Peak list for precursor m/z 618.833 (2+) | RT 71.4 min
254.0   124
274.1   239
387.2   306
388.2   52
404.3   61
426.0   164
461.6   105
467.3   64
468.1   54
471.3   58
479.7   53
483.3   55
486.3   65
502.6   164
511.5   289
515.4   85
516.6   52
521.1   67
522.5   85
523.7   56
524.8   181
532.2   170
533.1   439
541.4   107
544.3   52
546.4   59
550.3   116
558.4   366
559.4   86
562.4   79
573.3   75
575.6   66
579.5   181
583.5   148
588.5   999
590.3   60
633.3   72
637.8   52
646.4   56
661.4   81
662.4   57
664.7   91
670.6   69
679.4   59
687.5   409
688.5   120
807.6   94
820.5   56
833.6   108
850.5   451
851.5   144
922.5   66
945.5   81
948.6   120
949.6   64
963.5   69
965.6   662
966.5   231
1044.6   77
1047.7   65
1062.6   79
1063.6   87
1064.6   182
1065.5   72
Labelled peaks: no assignments
Sequence: no peptide assigned
Precursor neutral mass: 1235.651 Da

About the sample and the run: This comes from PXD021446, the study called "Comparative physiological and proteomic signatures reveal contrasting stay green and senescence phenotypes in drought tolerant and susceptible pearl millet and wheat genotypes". Organisms in this study: Triticum aestivum and [Pennisetum] glaucum subsp. monodii. SDS/phenol protein extraction, SDS-PAGE pre-fractionation, in-gel trypsin digestion; 1 µg peptides on EASY-Spray C18 50 cm column, 90 min gradient, nESI-MS/MS on LTQ Orbitrap Elite, top-20 CID data-dependent acquisition; NSAF label-free quantification. The sample: extract: total protein, SDS-PAGE pre-fractionated, in-gel tryptic digest. Enzymatic digestion was performed using trypsin. Data were collected with CID fragmentation on LTQ Orbitrap Elite. Fragment tolerance: 0.5 m/z.